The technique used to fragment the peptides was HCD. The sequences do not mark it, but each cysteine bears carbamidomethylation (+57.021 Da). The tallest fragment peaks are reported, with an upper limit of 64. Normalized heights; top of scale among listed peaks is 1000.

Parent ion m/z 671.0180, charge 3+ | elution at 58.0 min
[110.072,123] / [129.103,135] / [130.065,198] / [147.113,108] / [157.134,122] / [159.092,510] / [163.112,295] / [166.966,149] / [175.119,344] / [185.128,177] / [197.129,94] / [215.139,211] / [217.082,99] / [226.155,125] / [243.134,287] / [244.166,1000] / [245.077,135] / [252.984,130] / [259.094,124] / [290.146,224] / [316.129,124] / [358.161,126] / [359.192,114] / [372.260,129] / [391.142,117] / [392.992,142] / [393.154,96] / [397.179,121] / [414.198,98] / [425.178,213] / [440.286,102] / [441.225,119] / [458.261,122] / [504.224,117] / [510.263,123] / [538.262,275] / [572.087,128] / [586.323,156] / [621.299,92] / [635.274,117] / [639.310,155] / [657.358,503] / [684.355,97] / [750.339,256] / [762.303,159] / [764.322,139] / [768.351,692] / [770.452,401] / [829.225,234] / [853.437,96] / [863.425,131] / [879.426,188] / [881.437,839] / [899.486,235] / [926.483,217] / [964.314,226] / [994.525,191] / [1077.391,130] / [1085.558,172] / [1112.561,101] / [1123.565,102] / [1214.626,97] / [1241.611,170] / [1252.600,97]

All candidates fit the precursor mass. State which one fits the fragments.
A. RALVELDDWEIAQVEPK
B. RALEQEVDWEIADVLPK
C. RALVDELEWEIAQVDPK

C = RALVDELEWEIAQVDPK. Matches among the b and y ions: 3 for A, 2 for B and 14 for C.

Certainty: 0.90
Fragment matches:
  129.103 y1-H2O
  147.113 y1
  159.092 Imm-W
  226.155 y2-H2O
  244.166 y2
  358.161 internal-DEL
  359.192 y3
  414.198 internal-AQVD
  458.261 y4
  586.323 y5
  657.358 y6
  684.355 b6
  770.452 y7
  899.486 y8
  926.483 b8
  1085.558 y9
  1112.561 b9
  1214.626 y10
  1241.611 b10